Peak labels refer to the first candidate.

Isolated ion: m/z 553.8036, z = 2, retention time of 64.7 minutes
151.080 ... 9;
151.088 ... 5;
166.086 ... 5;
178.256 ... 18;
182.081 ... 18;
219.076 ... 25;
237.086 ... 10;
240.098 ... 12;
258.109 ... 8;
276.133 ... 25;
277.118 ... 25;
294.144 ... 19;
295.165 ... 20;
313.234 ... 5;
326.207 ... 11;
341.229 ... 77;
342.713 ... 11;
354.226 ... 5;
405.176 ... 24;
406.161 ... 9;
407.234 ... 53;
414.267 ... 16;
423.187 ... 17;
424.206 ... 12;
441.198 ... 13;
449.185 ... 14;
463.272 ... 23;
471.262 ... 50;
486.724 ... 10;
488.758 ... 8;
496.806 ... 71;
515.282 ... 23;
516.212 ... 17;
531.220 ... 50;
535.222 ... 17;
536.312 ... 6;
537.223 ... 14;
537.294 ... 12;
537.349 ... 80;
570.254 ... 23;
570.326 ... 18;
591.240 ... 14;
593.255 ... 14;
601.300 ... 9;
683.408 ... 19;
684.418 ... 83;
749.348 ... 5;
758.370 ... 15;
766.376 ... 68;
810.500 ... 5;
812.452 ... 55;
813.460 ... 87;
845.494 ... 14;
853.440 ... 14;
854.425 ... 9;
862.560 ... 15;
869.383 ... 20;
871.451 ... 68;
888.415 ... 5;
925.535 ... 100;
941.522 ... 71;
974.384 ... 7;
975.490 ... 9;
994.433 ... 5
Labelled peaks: 166.086 -> y1 +F, 294.144 -> y2 +Q, 423.187 -> y3 +E, 570.254 -> y4 +F, 766.376 -> y6 +PV, 341.229 -> b3 +RAL, 537.349 -> b5 +PV, 684.418 -> b6 +F, 342.713 -> b6 2+, 813.460 -> b7 +E, 407.234 -> b7 2+, 941.522 -> b8 +Q, 471.262 -> b8 2+, 276.133 -> y2-H2O, 277.118 -> y2-NH3, 405.176 -> y3-H2O, 406.161 -> y3-NH3, 749.348 -> y6-NH3, 313.234 -> a3, 240.098 -> internal EQ-H2O, 258.109 -> internal EQ, 601.300 -> internal PVFEQ
Proposed sequence: RALPVFEQF
Probability correct: 0.99
Modified residues: none
Formula: C53H79N13O13
Theoretical neutral mass: 1105.5920 Da
Error: +0.6 ppm
Bond coverage: 5 of 8
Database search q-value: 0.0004
Protein match: Headcase protein homolog (HECA, Q9UBI9)
Location: 403-411
Order taken from the database: R1-L3, P4-V5

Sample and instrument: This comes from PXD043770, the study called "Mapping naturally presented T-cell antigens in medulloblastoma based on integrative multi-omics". Biological source: Homo sapiens. Sample conditions: material: brain tumor tissue; clinical group: medulloblastoma; extract: HLA class I immunoprecipitation (W6/32). No enzymatic digestion preceded the measurement of these peptides. These are CID spectra acquired on Orbitrap Fusion Lumos.